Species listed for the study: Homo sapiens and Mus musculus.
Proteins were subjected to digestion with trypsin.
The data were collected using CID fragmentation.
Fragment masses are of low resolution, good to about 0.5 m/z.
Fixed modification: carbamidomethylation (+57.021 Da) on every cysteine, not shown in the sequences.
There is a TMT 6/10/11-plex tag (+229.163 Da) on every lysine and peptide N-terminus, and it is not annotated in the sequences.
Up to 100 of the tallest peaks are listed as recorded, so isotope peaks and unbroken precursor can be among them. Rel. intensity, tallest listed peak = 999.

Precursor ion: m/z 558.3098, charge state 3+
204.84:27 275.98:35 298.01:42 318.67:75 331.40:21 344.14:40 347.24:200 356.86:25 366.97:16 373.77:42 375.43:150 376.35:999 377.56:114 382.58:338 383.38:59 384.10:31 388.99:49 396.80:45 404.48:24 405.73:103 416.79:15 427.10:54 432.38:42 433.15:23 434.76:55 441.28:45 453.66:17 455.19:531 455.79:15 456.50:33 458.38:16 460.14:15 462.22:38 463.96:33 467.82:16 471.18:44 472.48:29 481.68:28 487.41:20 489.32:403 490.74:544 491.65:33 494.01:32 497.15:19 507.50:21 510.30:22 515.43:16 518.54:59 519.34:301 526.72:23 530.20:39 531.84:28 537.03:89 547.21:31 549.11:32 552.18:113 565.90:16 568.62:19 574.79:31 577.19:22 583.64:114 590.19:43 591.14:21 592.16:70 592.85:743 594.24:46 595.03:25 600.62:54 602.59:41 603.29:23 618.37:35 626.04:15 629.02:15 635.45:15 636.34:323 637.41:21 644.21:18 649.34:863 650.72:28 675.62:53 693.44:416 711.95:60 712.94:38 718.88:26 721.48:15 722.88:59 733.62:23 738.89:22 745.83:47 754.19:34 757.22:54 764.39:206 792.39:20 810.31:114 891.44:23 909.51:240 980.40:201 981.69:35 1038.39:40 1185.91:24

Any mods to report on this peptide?
Modified: yes (oxidation on M10).

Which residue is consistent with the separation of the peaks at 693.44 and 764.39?
The residue matching the gap of 70.95 is alanine (A), residue mass 71.04.

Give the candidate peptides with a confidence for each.
  FSMGSAVAGM[Oxidation]LK, 99%

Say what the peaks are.
376.35 -> y1, 489.32 -> y2, 636.34 -> y3, 693.44 -> y4, 347.24 -> y4^2, 764.39 -> y5, 382.58 -> y5^2, 432.38 -> y6^2, 810.31 -> b6, 405.73 -> b6^2, 909.51 -> b7, 455.19 -> b7^2, 980.40 -> b8, 490.74 -> b8^2, 519.34 -> b9^2, 592.85 -> b10^2, 583.64 -> b10-H2O^2, 649.34 -> b11^2 or y11^2, 552.18 -> prec-H2O^3, 637.41 -> y3 isotope

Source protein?
Complex I assembly factor ACAD9, mitochondrial (Acad9, Q8JZN5, Mus musculus), residues 309 to 320.